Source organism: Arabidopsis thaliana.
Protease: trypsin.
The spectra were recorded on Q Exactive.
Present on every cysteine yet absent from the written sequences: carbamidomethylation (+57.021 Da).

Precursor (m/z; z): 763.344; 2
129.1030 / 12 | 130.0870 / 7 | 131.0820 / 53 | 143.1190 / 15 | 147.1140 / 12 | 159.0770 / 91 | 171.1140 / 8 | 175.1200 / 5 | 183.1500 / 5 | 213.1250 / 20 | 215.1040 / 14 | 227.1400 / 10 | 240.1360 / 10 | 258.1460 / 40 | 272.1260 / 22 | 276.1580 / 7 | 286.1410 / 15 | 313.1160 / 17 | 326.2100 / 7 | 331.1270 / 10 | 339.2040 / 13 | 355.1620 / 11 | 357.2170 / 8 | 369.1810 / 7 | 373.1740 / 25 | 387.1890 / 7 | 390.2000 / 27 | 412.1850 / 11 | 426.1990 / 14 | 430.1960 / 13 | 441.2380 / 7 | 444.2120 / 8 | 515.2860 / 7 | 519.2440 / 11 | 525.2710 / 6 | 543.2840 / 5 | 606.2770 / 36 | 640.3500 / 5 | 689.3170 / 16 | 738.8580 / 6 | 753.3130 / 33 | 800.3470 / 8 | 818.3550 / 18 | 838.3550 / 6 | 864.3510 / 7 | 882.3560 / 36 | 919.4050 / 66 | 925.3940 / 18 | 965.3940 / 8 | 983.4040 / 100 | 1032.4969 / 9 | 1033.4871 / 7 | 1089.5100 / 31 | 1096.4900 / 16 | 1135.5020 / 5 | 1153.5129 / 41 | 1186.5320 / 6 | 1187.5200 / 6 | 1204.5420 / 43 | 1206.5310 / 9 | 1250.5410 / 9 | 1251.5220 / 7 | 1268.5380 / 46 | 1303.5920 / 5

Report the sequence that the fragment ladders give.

The precursor, m/z 763.344 with charge state 2+, has neutral mass 1524.673 Da.

y ions, from the C-terminus, starting at water plus a proton (19.018):
y1 147.1140: +128.0962 = K
y2 276.1580: +129.0440 = E
y3 390.2000: +114.0420 = N
y4 519.2440: +129.0440 = E
y5 606.2770: +87.0330 = S
y6 753.3130: +147.0360 = M(+15.99)
y7 882.3560: +129.0430 = E
y8 983.4040: +101.0480 = T
y9 1096.4900: +113.0860 = L/I
y10 1153.5129: +57.0229 = G
y11 1268.5380: +115.0251 = D
Final y -> MH+: 257.14 = perhaps E + K, or R + T (order unknown)

b ladder from the N-terminus, baseline proton = 1.007:
b2 159.0770: +158.0697 = perhaps A + S, or G + T (order unknown)
b3 258.1460: +99.0690 = V
b4 373.1740: +115.0280 = D
b5 430.1960: +57.0220 = G
b6 543.2840: +113.0880 = L/I

Partial sequence: [gap 158.0697]VDGLTEM[Oxidation]SENEK. Each L may be isoleucine.

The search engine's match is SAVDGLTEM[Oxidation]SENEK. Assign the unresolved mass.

SA weighs 158.069, for the gap of 158.0697.
Its calculated mass is 1524.661 Da, and the precursor gives 1524.673.

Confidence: near certain
Fragment ions: y(1)-H2O at 129.1030, y(1)-NH3 at 130.0870, a(2) at 131.0820, internal AV-CO at 143.1190, y(1) at 147.1140, b(2) at 159.0770, internal AV at 171.1140, internal VD at 215.1040, b(3)-H2O at 240.1360, b(3) at 258.1460, internal VDG at 272.1260, y(2) at 276.1580, internal AVD at 286.1410, internal SEN-H2O at 313.1160, internal SEN at 331.1270, b(4)-H2O at 355.1620, b(4) at 373.1740, internal DGLT at 387.1890, y(3) at 390.2000, b(5)-H2O at 412.1850, b(5) at 430.1960, a(6) at 515.2860, y(4) at 519.2440, b(6)-H2O at 525.2710, b(6) at 543.2840, y(5) at 606.2770, y(6)-CH4SO at 689.3170, y(6) at 753.3130, y(7)-CH4SO at 818.3550, y(7)-H2O at 864.3510, y(7) at 882.3560, y(8)-CH4SO at 919.4050, y(8)-H2O at 965.3940, y(8) at 983.4040, y(9)-CH4SO at 1032.4969, y(10)-CH4SO at 1089.5100, y(9) at 1096.4900, y(10)-H2O at 1135.5020, y(10) at 1153.5129, b(12)-CH4SO at 1186.5320, y(11)-CH4SO at 1204.5420, y(11)-NH3 at 1251.5220, y(11) at 1268.5380